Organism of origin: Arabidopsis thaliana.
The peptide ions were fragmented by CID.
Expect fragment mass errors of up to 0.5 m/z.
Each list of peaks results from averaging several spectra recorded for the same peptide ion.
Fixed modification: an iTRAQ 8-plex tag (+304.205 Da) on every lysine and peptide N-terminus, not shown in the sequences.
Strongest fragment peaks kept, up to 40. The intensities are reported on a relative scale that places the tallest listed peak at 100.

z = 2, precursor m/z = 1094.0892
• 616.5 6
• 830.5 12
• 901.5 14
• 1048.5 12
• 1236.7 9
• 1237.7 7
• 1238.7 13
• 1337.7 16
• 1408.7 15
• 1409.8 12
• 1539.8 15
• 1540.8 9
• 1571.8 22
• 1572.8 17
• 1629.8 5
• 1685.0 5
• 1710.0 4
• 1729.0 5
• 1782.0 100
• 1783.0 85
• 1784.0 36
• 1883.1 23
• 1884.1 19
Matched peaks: 830.5 y8; 901.5 y9; 1048.5 y10; 1236.7 y12; 1337.7 y13; 1408.7 y14; 1571.8 y15; 1685.0 y16; 1782.0 y17; 616.5 b3; 1539.8 b12-H2O; 1710.0 b14-H2O; 1237.7 y12 M+1; 1409.8 y14 M+1; 1540.8 b12-H2O M+1; 1572.8 y15 M+1; 1783.0 y17 M+1
Best match: TPIYATTSFATVAVGNNR (99%)
Elemental formula: C90[13C]7H155N26[15N]O30
Monoisotopic mass: 2186.1638 Da
Share of listed intensity explained: 78%
Backbone bonds with an ion: 9 of 17
Taxon: Arabidopsis thaliana
Order not fixed by the main ion series: T7-S8, T11-R18